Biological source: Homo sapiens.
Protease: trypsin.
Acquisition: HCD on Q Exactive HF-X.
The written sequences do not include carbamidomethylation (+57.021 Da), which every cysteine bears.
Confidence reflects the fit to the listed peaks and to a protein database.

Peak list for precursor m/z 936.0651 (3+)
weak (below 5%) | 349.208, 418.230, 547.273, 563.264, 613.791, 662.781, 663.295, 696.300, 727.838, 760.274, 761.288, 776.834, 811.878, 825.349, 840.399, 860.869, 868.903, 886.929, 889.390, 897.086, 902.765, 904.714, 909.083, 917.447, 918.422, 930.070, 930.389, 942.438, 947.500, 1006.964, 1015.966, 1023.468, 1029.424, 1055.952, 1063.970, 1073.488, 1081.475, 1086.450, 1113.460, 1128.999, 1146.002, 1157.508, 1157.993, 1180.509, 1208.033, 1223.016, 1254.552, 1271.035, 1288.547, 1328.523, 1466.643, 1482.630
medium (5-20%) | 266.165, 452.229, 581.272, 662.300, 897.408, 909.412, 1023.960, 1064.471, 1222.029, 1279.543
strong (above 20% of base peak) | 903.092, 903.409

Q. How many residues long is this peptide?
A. 25 residues.

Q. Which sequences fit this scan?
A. R[Label:13C(6)]WS[Phospho]EDCR[Label:13C(6)]LEGGGGPAGGFEDEGEDK[Label:2H(4)], 0.99

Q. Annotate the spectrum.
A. 266.165 (y2+); 452.229 (y4+); 581.272 (y5+); 696.300 (y6+); 825.349 (y7+); 1029.424 (y9+); 1086.450 (y10+); 1157.508 (y11+); 1254.552 (y12+); 1482.630 (y16+); 1023.960 (y20++); 1081.475 (y21++); 1146.002 (y22++); 349.208 (b2+); 760.274 (b5+); 662.781 (b9++); 776.834 (b13++); 860.869 (b15++); 889.390 (b16++); 1055.952 (b19++); 1113.460 (b20++); 1271.035 (b23++); 1328.523 (b24++); 563.264 (y5-H2O+); 1180.509 (y23-H3PO4++); 418.230 (b3-H3PO4+); 547.273 (b4-H3PO4+); 662.300 (b5-H3PO4+); 613.791 (b9-H3PO4++); 727.838 (b13-H3PO4++); 811.878 (b15-H3PO4++); 840.399 (b16-H3PO4++); 868.903 (b17-H3PO4++); 942.438 (b18-H3PO4++); 1006.964 (b19-H3PO4++); 1064.471 (b20-H3PO4++); 1128.999 (b21-H3PO4++); 1222.029 (b23-H3PO4++); 1279.543 (b24-H3PO4++); 903.409 (prec-H3PO4+++); 930.070 (prec-H2O+++); 930.389 (prec-NH3+++)

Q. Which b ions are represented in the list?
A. b2, b5, b9, b13, b15, b16, b19, b20, b23 and b24.

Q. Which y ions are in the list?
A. y2, y4, y5, y6, y7, y9, y10, y11, y12, y16, y20, y21 and y22.